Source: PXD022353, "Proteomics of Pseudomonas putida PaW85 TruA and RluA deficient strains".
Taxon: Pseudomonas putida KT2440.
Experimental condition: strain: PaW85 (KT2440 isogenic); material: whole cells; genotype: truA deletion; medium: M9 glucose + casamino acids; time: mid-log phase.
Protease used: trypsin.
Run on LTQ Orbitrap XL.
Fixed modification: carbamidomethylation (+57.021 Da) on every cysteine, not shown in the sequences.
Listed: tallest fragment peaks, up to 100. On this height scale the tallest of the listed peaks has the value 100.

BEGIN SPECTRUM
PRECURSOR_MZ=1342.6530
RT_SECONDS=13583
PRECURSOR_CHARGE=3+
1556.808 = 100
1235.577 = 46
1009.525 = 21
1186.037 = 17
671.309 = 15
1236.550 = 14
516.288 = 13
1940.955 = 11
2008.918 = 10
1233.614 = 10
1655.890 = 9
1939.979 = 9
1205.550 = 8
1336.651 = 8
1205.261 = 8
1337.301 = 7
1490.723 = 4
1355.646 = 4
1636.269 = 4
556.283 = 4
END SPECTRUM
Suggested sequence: GAGLDGDAVQYHAVSYEGFAPHQVPLIVECLTDNINR - weak
Measured neutral mass: 4024.937 Da
Assignments:
m/z 1556.808: y13
m/z 1235.577: b24²⁺
m/z 1009.525: y17²⁺
m/z 1186.037: b23²⁺
m/z 516.288: y4
m/z 1940.955: y35-NH3²⁺
m/z 2008.918: b20
m/z 1655.890: y14
m/z 1336.651: y23²⁺